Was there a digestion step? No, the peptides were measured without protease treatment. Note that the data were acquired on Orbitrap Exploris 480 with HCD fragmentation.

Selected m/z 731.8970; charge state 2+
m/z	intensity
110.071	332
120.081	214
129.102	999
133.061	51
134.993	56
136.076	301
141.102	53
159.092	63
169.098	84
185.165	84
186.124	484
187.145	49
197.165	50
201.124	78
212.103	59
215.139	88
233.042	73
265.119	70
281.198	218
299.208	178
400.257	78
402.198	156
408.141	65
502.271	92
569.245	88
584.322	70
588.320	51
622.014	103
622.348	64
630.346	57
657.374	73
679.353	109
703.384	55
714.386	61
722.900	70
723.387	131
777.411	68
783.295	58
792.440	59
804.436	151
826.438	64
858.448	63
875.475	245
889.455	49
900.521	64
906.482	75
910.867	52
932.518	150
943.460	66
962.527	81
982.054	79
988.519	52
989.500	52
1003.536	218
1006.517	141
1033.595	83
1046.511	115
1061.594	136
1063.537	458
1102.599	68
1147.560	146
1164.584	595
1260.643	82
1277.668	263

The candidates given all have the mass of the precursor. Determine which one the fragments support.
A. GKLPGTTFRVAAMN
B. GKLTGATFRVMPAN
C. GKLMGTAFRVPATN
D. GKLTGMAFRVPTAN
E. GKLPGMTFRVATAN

GKLTGMAFRVPTAN, choice D. Matched b and y fragment ions: 6 for A, 11 for B, 13 for C, 17 for D and 8 for E.

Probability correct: 99%
Ion assignments: y1 = 133.061 | y4 = 402.198 | y6 = 657.374 | y7 = 804.436 | y8 = 875.475 | y9 = 1006.517 | y10 = 1063.537 | y11 = 1164.584 | y12 = 1277.668 | y13++ = 703.384 | b2 = 186.124 | b3 = 299.208 | b4 = 400.257 | b6 = 588.320 | b9 = 962.527 | b10 = 1061.594 | b12++ = 630.346 | y8-NH3 = 858.448 | y10-NH3 = 1046.511 | y11-NH3 = 1147.560 | y12-NH3 = 1260.643 | b2-NH3 = 169.098 | b3-H2O = 281.198 | a10 = 1033.595 | precursor-NH3++ = 723.387 | int LT-CO = 187.145 | int LT = 215.139 | immonium F = 120.081